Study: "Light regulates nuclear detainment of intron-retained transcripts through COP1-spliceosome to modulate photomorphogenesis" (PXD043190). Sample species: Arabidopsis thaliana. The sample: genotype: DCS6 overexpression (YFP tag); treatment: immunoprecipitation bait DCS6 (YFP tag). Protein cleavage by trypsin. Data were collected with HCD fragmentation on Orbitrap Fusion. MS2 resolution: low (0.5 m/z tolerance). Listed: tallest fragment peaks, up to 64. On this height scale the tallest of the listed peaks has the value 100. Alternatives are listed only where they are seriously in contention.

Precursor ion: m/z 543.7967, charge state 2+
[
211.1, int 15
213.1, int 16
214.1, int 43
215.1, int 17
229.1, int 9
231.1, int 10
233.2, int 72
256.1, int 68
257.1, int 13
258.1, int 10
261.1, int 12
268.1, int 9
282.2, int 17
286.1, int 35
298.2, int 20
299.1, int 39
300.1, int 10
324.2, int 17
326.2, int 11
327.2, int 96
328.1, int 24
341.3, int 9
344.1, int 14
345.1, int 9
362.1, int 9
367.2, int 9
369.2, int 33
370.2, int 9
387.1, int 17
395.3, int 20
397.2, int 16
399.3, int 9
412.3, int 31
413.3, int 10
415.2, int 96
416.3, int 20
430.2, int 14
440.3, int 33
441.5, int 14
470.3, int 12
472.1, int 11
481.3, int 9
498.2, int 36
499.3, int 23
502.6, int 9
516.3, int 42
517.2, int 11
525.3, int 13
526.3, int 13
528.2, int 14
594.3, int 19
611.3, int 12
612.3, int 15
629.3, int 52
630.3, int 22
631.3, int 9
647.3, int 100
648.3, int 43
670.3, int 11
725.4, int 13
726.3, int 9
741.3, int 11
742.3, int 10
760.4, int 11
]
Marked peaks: y(2) +TL at 233.2, y(3) +E at 362.1, y(6) +PGM at 647.3, y(7) +L at 760.4, b(3) +IAA at 256.1, b(4) +A at 327.2, b(5) +L at 440.3, b(7) +PG at 594.3, b(8) +M at 725.4, y(6) iso1 at 648.3
Hits: {"IAAALPGMETL": "99%"}
Mods: none
Elemental formula: C48H83N11O15S
Monoisotopic mass: 1085.5791 Da
Precursor mass error: -0.2 ppm
Explained intensity: 32%
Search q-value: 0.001
Neutral mass: 1085.579 Da
Specificity: one end was not made by the enzyme
Order taken from the database: I1-A3, P6-G7, T10-L11